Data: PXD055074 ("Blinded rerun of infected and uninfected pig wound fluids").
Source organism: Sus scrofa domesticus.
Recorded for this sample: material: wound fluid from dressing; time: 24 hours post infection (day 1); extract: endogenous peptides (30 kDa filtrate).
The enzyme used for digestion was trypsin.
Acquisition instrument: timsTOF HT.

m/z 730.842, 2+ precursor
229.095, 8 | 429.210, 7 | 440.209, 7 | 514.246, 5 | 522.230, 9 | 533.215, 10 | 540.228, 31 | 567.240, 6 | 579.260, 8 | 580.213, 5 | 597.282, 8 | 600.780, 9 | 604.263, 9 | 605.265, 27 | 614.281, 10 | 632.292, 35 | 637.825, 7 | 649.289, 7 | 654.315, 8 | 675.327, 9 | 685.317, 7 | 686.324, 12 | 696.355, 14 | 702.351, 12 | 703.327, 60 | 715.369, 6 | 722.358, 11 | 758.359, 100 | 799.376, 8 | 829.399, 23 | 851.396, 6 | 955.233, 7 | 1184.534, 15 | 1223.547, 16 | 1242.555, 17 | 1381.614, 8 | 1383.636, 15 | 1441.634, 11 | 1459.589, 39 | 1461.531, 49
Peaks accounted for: y7 (758.359), b8 (703.327), b7 (632.292), y8 (829.399), b13 (1242.555), b7-H2O (614.281), b8-H2O (685.317)
Possible sequences: {"SAASSEVAPPETDIS": 0.90}
Calculated mass: 1459.6678 Da | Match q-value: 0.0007 | Specificity: one end was not made by the enzyme